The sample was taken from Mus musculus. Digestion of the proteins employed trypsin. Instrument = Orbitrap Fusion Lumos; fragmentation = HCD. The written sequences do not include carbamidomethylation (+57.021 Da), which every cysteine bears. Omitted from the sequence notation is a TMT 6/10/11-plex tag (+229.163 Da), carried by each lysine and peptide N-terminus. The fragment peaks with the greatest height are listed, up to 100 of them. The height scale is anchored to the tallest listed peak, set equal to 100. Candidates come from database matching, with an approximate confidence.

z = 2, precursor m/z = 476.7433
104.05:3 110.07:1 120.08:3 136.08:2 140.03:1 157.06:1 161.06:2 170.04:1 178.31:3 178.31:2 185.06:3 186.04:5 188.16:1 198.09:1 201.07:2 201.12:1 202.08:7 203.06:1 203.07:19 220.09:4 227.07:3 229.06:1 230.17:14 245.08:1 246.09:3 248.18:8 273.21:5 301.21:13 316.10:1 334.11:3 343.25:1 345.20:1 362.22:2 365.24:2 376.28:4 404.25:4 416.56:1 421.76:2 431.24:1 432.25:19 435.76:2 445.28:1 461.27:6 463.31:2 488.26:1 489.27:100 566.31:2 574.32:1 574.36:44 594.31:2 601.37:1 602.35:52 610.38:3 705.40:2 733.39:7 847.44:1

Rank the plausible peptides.
- AMGIMNS - 0.99

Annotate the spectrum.
220.09 is y2; 301.21 is b1; 432.25 is b2; 489.27 is b3; 602.35 is b4; 733.39 is b5; 847.44 is b6; 202.08 is y2-18; 203.07 is y2-17; 334.11 is y3-17; 273.21 is a1; 404.25 is a2; 461.27 is a3; 574.36 is a4; 705.40 is a5; 246.09 is internal MN; 104.05 is imm M; 230.17 is whole tag

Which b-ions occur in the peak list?
b1, b2, b3, b4, b5 and b6.